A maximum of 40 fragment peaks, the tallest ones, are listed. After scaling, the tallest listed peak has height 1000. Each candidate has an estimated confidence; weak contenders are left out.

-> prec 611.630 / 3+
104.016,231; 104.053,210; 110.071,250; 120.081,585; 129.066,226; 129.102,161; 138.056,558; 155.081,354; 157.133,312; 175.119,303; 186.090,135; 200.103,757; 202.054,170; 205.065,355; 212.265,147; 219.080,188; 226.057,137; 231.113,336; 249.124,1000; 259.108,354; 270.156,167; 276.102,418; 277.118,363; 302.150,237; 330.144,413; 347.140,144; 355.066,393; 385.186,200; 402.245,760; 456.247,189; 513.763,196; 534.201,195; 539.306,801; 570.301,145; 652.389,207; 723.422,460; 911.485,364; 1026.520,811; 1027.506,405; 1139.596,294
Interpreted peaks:
175.119: y1 +R
402.245: y4 +GGL
539.306: y5 +H
270.156: y5^2
652.389: y6 +L
723.422: y7 +A
911.485: y9 +GM
456.247: y9^2
1026.520: y10 +N(deam)
513.763: y10^2
1139.596: y11 +L
570.301: y11^2
277.118: b2 +EF
259.108: b2-18
330.144: b3-18
534.201: b5-18
249.124: a2
129.066: int(GA)
200.103: int(GAA)
205.065: int(M(ox)G)
219.080: int(AM(ox))
276.102: int(AM(ox)G)
347.140: int(AM(ox)GA)
104.053: immonium M
110.071: immonium H
120.081: immonium F
Candidates:
#1 EFAM(ox)GAALN(deam)GMALHGGLR (0.99)
Formula: C78H125N23O24S2
Calculated monoisotopic mass: 1831.8709 Da
Explained intensity: 73%
Source protein: Transketolase (tkt, P45694)
Protein positions: 411-428
Protein's organism: Bacillus subtilis
Measured neutral mass: 1831.868 Da
Residues whose order the peaks leave open: E1-F2, A3-A7, G10-M11, G15-L17

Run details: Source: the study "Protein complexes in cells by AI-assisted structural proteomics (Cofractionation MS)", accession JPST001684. Sample species: Bacillus subtilis subsp. subtilis str. 168. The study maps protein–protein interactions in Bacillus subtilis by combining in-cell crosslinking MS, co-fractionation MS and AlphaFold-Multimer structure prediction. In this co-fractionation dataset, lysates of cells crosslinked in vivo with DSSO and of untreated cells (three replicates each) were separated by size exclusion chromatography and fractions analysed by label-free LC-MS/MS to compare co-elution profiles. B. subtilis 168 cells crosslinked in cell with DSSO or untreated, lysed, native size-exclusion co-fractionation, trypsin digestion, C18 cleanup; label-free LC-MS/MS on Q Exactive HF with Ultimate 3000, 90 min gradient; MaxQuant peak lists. Cleavage enzyme: trypsin.